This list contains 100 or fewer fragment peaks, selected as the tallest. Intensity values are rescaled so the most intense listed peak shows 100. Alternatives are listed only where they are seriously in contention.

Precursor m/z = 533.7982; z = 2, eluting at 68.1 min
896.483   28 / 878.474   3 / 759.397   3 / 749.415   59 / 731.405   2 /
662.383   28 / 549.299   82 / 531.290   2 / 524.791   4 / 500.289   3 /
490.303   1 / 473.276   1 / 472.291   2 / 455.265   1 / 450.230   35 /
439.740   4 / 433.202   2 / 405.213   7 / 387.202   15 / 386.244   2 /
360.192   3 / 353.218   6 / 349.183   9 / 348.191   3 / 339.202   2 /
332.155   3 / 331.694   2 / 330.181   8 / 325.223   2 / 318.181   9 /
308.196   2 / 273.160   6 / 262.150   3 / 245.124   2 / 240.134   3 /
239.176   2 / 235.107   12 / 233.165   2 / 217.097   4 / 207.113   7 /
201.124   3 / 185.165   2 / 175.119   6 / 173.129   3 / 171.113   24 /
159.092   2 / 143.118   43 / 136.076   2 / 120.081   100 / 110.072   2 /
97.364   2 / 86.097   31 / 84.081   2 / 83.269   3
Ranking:
  GLFSIVTSSR, probability 99%
Theoretical neutral mass: 1065.5819 Da
Explained intensity: 91%
Backbone bonds with an ion: 8 of 9
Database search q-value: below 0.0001
Species: Paracoccus denitrificans
Residues whose order the peaks leave open: G1-L2
Annotated peaks: 86.097 Imm-L/I, 120.081 Imm-F, 143.118 a2, 171.113 b2, 173.129 SI-CO internal, 175.119 y1, 201.124 SI internal, 207.113 FS-CO internal, 217.097 FS-H2O internal, 235.107 FS internal, 245.124 y2-NH3, 262.150 y2, 318.181 b3, 330.181 LFS-H2O internal, 331.694 y6^2+, 332.155 y3-NH3, 348.191 LFS internal, 349.183 y3, 387.202 b4-H2O, 405.213 b4, 433.202 y4-NH3, 439.740 y8-H2O^2+, 450.230 y4, 500.289 b5-H2O, 524.791 parent-H2O^2+, 531.290 y5-H2O, 549.299 y5, 662.383 y6, 731.405 y7-H2O, 749.415 y7, 878.474 y8-H2O, 896.483 y8

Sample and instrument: Species sampled: Paracoccus denitrificans SD1. Recorded for this sample: material: cells. The protease here was trypsin. MS2 spectra: HCD, acquired on Orbitrap Exploris 480.